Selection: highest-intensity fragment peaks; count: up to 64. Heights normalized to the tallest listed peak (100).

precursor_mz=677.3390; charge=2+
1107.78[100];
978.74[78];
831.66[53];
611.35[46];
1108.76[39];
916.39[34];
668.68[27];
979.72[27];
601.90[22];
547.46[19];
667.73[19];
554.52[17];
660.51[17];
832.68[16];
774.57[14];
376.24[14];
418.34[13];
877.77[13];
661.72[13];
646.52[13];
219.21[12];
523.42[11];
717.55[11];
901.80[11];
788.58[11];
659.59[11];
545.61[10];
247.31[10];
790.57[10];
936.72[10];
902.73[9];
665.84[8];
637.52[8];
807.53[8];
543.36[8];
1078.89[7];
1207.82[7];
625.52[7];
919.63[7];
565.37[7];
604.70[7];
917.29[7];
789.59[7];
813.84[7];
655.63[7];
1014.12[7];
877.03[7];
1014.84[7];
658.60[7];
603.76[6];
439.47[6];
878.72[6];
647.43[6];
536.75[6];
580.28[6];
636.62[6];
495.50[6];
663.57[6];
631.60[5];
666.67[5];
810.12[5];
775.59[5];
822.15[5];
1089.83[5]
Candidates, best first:
1. FVEFGNLEAAEK (prob. 99%)
Molecular formula: C62H92N14O20; Calculated mass: 1352.6612 Da; Matched intensity: 58%; Bonds covered: 8 of 11; From protein: Uncharacterized protein (SELMODRAFT_119949, D8SLG9); Position in protein: 249-260; Taxon: Selaginella moellendorffii; Stretches of unproven order: F1-V2, A9-E11
Peak assignments:
219.21 a2
247.31 b2
376.24 b3
418.34 y4
495.50 a4
523.42 b4
545.61 y10-18^2+
547.46 y5
554.52 y10^2+
580.28 b5
660.51 y6
668.68 parent-18^2+
774.57 y7
775.59 y7 13C
790.57 b7-17
807.53 b7
831.66 y8
832.68 y8 13C
919.63 b8-17
936.72 b8
978.74 y9
979.72 y9 13C
1107.78 y10
1108.76 y10 13C
1207.82 b11

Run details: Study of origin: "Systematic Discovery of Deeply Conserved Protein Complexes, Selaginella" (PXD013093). Material from Selaginella moellendorffii was analysed. Sample conditions: run type: fraction series; material: green tissue; extract: native protein extract, size exclusion chromatography; fraction: SEC fraction 23. Protease for the digest: trypsin. The instrument used was Orbitrap Fusion Lumos. MS2 resolution: low (0.5 m/z tolerance).